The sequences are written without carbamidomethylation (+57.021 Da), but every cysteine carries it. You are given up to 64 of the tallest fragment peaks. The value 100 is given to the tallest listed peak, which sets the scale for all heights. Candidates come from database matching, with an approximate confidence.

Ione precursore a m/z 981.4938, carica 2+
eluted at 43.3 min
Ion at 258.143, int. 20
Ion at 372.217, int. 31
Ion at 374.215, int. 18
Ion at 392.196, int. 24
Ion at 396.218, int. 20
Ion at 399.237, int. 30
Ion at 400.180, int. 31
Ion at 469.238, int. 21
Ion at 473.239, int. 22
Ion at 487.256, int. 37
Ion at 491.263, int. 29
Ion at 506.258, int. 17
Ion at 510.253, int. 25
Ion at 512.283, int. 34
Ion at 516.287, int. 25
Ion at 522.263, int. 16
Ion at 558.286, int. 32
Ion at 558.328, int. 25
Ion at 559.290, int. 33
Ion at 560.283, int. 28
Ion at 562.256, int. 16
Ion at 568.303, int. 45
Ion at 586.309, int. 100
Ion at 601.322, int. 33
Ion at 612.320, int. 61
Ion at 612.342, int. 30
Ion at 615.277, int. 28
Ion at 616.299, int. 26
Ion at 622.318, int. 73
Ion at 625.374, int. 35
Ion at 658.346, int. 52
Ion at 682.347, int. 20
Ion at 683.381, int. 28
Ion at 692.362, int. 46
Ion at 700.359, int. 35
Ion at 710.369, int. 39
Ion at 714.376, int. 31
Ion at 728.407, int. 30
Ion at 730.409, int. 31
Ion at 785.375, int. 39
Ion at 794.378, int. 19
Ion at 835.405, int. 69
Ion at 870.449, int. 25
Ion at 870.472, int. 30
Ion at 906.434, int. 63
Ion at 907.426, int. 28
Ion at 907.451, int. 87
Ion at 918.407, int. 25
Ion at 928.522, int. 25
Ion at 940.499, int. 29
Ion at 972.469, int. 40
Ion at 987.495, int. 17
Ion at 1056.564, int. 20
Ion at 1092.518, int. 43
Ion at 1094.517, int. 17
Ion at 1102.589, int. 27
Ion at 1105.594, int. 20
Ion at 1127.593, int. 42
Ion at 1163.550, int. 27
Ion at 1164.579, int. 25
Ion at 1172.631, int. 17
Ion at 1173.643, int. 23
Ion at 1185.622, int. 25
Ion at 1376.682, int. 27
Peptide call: VSTGGALAAAAWAGFDAAAQR [fairly confident]
Modifications: none
Error: -1.3 ppm
Intensity explained: 28%
Backbone bonds with an ion: 9 of 20
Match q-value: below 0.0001
Protein match: PEP phosphonomutase related enzyme (CCNA_01980, A0A0H3CAU0)
Location: 224-244
Protein's organism: Caulobacter vibrioides
Order not fixed by the main ion series: V1-A6, G14-D16, A19-R21
Ion assignments: y3 at 374.215, b6 at 473.239, y5 at 516.287, a7 at 558.328, b7-H2O at 568.303, b7 at 586.309, b9 at 728.407, y8 at 835.405, b11 at 870.472, y9 at 906.434, b12 at 1056.564, y10 at 1092.518, b13 at 1127.593, y11 at 1163.550, y14 at 1376.682

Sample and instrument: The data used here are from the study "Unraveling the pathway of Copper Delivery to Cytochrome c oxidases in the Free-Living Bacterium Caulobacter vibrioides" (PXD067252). Origin (species): Caulobacter vibrioides NA1000. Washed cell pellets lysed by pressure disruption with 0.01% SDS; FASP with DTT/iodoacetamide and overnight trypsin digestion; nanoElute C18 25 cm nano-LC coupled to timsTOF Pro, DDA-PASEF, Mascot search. The sample: strain: NA1000; material: whole cells. Protease: trypsin. Tandem mass spectra were obtained on timsTOF Pro.